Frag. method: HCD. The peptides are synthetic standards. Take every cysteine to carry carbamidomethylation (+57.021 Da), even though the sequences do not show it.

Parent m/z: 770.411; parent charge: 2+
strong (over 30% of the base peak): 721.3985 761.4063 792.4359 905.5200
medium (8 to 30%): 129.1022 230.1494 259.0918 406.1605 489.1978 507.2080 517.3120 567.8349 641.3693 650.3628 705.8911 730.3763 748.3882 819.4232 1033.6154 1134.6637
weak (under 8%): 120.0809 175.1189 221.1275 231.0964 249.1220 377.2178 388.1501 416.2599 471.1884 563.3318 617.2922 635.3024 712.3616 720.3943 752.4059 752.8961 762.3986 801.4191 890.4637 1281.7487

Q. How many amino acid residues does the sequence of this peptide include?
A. Residue count: 13.

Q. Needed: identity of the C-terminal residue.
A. Residue: arginine (R).

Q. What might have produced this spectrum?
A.
1) EEFTKLAASFQLR (near certain, 99%)

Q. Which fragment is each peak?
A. 120.0809 is immonium F | 175.1189 is y1 | 221.1275 is internal-FT-CO | 230.1494 is internal-TK | 231.0964 is a2 | 249.1220 is internal-FT | 259.0918 is b2 | 377.2178 is internal-FTK | 388.1501 is b3-H2O | 406.1605 is b3 | 416.2599 is y3 | 489.1978 is b4-H2O | 507.2080 is b4 | 517.3120 is y9^2 | 563.3318 is y4 | 567.8349 is y10^2 | 617.2922 is b5-H2O | 635.3024 is b5 | 641.3693 is y11^2 | 650.3628 is y5 | 705.8911 is y12^2 | 720.3943 is a6 | 721.3985 is y6 | 730.3763 is b6-H2O | 748.3882 is b6 | 761.4063 is precursor-H2O^2 | 792.4359 is y7 | 801.4191 is b7-H2O | 819.4232 is b7 | 890.4637 is b8 | 905.5200 is y8 | 1033.6154 is y9 | 1134.6637 is y10

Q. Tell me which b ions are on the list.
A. b2, b3, b4, b5, b6, b7 and b8.

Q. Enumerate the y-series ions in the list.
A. y1, y3, y4, y5, y6, y7, y8, y9, y10, y11 and y12.

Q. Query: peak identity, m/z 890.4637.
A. The annotation at m/z 890.4637 is b8, which stands for the first 8 residues (EEFTKLAA), charge 1+.